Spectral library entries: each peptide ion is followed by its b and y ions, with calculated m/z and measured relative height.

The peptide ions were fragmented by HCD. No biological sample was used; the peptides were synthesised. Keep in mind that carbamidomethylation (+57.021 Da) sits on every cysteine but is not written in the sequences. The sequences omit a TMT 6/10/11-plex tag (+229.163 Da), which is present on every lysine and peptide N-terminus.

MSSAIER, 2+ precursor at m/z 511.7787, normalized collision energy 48
175.119: 100 <y1>
304.162: 9 <y2>
361.211: 19 <b1>
417.246: 5 <y3>
448.243: 23 <b2>
488.283: 5 <y4>
535.275: 74 <b3>
575.315: 4 <y5>
606.312: 60 <b4>
662.347: 12 <y6>
719.396: 7 <b5>

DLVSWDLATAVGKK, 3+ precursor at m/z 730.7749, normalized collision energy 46
345.197: 100 <b1>
376.276: 52 <y1>
395.781: 3 <y3++>
445.315: 4 <y4++>
458.281: 67 <b2>
480.834: 3 <y5++>
531.358: 5 <y6++>
557.350: 55 <b3>
566.876: 1 <y7++>
623.418: 2 <y8++>
644.382: 36 <b4>
733.534: 7 <y2>
790.555: 20 <y3>
830.461: 5 <b5>
889.624: 9 <y4>
945.488: 63 <b6>
960.661: 8 <y5>
1058.572: 9 <b7>
1061.708: 7 <y6>
1129.609: 6 <b8>
1132.745: 3 <y7>

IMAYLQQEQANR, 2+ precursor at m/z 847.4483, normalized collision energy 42
175.119: 53 <y1>
289.162: 11 <y2>
343.254: 100 <b1>
360.199: 15 <y3>
474.295: 71 <b2>
488.258: 42 <y4>
545.332: 81 <b3>
617.300: 11 <y5>
708.395: 82 <b4>
745.359: 8 <y6>
821.479: 37 <b5>
873.417: 10 <y7>
949.538: 17 <b6>
986.501: 13 <y8>
1077.596: 5 <b7>
1149.565: 12 <y9>
1206.639: 4 <b8>
1220.602: 15 <y10>
1351.642: 22 <y11>

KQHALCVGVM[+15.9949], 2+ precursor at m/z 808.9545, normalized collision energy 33
166.053: 18 <y1>
265.122: 6 <y2>
322.143: 5 <y3>
421.212: 5 <y4>
518.837: 46 <b5++>
581.242: 2 <y5>
587.428: 9 <b1>
598.852: 80 <b6++>
648.387: 45 <b7++>
676.897: 100 <b8++>
715.487: 7 <b2>
726.432: 43 <b9++>
852.546: 9 <b3>
923.583: 9 <b4>
1036.667: 7 <b5>
1196.697: 3 <b6>
1295.766: 2 <b7>
1352.787: 1 <b8>

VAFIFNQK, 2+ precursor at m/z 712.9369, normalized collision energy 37
329.239: 95 <b1>
376.276: 52 <y1>
400.276: 84 <b2>
504.334: 29 <y2>
547.344: 100 <b3>
618.377: 50 <y3>
660.428: 57 <b4>
765.446: 73 <y4>
807.497: 26 <b5>
878.530: 31 <y5>
921.540: 17 <b6>
1025.598: 32 <y6>
1049.598: 9 <b7>
1096.635: 53 <y7>